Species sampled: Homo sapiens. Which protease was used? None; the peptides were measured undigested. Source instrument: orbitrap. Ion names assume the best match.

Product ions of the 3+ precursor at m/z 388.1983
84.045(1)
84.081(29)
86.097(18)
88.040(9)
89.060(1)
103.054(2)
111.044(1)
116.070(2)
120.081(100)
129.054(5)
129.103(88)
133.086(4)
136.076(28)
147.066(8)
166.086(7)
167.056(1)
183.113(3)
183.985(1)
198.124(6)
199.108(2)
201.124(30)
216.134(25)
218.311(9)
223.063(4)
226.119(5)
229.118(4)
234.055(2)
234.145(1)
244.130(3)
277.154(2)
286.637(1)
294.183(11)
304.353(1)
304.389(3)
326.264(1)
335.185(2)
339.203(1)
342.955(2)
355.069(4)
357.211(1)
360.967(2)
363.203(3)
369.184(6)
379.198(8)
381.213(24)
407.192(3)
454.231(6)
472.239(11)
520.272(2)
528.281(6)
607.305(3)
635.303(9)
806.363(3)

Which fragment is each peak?
y1+ (166.086); y2+ (294.183); y3+ (381.213); y4+ (528.281); b2+ (229.118); b3+ (357.211); b4+ (472.239); b5+ (635.303); y2-NH3+ (277.154); y3-H2O+ (363.203); b3-H2O+ (339.203); b4-H2O+ (454.231); a1+ (88.040); a2+ (201.124); a5+ (607.305); SK-H2O internal (198.124); SK internal (216.134); KD internal (244.130); KDY internal (407.192); LKDY internal (520.272); immonium K-NH3 (84.081); immonium L/I (86.097); immonium F (120.081); immonium Y (136.076)

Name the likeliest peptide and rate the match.
DLKDYFSKF
Est. probability: 99%

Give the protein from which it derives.
Heterogeneous nuclear ribonucleoprotein D0 (HNRNPD, Q14103), residues 112 to 120.